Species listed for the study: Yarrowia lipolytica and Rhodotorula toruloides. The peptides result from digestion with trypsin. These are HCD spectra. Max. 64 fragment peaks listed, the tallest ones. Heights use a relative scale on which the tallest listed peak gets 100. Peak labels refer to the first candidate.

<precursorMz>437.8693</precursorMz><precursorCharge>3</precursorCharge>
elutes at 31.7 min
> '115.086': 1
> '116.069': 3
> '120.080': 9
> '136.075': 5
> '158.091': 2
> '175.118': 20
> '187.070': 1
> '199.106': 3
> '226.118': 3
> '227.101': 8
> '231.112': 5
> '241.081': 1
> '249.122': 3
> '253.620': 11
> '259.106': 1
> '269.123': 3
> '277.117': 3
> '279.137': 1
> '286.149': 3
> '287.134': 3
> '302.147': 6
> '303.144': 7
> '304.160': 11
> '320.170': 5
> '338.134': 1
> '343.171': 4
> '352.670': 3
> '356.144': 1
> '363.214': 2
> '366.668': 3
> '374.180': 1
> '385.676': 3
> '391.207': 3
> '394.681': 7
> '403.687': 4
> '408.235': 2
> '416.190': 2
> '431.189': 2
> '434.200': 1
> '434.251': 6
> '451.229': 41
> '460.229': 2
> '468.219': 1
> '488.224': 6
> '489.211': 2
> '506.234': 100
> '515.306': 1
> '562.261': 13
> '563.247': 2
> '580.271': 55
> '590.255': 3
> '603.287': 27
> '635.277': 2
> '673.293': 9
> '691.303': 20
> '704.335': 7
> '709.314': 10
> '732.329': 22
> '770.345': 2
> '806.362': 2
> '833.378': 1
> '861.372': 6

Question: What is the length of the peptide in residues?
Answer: 10 residues.

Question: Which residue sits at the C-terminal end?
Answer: R (arginine).

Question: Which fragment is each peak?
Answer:
- immonium F, 120.080
- immonium Y, 136.075
- y1-NH3, 158.091
- y1, 175.118
- internal AD, 187.070
- internal PE-CO, 199.106
- y3++, 226.118
- internal PE, 227.101
- internal EF-CO, 249.122
- b4++, 253.620
- internal EF-H2O, 259.106
- internal EF, 277.117
- y2-H2O, 286.149
- y2-NH3, 287.134
- b5++, 302.147
- b2-NH3, 303.144
- y2, 304.160
- b2, 320.170
- internal PEE-H2O, 338.134
- internal RAD, 343.171
- internal PEE, 356.144
- a3, 363.214
- b6++, 366.668
- b3-NH3, 374.180
- b3, 391.207
- y6-H2O++, 394.681
- y6++, 403.687
- b7++, 431.189
- y3-NH3, 434.200
- y3, 451.229
- b4-H2O, 488.224
- b4-NH3, 489.211
- b4, 506.234
- y4-H2O, 562.261
- y4-NH3, 563.247
- y4, 580.271
- b5, 603.287
- y5-H2O, 691.303
- a6, 704.335
- y5, 709.314
- b6, 732.329
- y6, 806.362
- a7, 833.378
- b7, 861.372

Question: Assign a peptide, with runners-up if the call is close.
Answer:
  YRADPEEFER: 0.99

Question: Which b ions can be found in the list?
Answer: b2, b3, b4, b5, b6 and b7.

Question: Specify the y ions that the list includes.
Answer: y1, y2, y3, y4, y5 and y6.

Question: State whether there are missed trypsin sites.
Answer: The number of missed sites is 1: after R2.